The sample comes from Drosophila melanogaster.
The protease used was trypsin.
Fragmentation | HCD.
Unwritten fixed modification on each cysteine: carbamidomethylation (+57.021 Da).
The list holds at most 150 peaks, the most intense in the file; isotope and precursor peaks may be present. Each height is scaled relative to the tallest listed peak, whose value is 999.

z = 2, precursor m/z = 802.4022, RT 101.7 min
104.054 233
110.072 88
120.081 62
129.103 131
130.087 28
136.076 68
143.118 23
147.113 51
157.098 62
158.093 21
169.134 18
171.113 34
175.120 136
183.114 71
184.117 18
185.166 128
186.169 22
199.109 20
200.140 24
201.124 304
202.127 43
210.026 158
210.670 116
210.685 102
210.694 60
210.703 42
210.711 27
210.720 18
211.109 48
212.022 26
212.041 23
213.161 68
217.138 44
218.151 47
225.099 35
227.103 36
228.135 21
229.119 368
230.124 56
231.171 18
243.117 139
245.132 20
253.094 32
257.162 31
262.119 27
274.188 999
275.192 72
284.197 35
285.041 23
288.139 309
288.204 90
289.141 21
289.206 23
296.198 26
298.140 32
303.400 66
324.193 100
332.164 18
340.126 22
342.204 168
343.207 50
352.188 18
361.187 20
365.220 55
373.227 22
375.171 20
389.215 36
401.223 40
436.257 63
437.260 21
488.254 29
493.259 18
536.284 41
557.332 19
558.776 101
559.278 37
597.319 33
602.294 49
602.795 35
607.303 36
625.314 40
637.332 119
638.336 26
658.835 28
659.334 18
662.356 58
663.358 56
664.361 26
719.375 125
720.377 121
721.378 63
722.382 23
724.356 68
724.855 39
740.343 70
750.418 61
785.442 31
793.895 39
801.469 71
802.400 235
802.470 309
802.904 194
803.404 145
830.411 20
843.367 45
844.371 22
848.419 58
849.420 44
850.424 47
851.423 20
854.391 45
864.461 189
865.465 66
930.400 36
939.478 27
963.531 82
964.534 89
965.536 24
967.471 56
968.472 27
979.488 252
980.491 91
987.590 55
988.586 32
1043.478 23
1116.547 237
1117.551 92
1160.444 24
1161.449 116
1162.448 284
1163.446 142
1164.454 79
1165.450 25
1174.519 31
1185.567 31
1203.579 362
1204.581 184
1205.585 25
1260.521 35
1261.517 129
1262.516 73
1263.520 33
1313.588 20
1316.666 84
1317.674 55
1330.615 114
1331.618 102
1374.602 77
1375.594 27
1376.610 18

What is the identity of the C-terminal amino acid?
Arginine, symbol R.

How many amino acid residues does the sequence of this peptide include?
Peptide length = 14 residues.

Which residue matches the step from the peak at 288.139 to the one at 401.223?
The residue matching the gap of 113.084 is leucine or isoleucine (L/I), residue mass 113.084.

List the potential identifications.
GVMLSHDNITFDVR
Match confidence: secure, 99%

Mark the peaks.
104.054,Imm-M
110.072,Imm-H
120.081,Imm-F
129.103,a2
157.098,b2
158.093,y1-NH3
175.120,y1
183.114,int. LS-H2O
184.117,int. LS-H2O iso1
200.140,int. NI-CO
201.124,int. LS
202.127,int. LS iso1
217.138,int. ML-CO
225.099,int. SH
228.135,int. NI
245.132,int. ML
253.094,int. HD
257.162,y2-NH3
274.188,y2
275.192,y2 iso1
288.139,b3
289.141,b3 iso1
332.164,int. MLS
340.126,int. SHD
373.227,a4
389.215,y3
401.223,b4
488.254,b5
536.284,y4
558.776,y9^2+
559.278,y9^2+ iso1
597.319,a6
602.294,y10^2+
602.795,y10^2+ iso1
607.303,b6-H2O
625.314,b6
637.332,y5
638.336,y5 iso1
658.835,y11^2+
659.334,y11^2+ iso1
724.356,y12^2+
724.855,y12^2+ iso1
740.343,b7
750.418,y6
793.895,p-NH3^2+
802.400,p^2+
802.904,p^2+ iso1
803.404,p^2+ iso2
854.391,b8
864.461,y7
865.465,y7 iso1
939.478,a9
967.471,b9
968.472,b9 iso1
979.488,y8
980.491,y8 iso1
1116.547,y9
1117.551,y9 iso1
1185.567,y10-H2O
1203.579,y10
1204.581,y10 iso1
1205.585,y10 iso2
1313.588,b12-NH3
1316.666,y11
1317.674,y11 iso1
1330.615,b12
1331.618,b12 iso1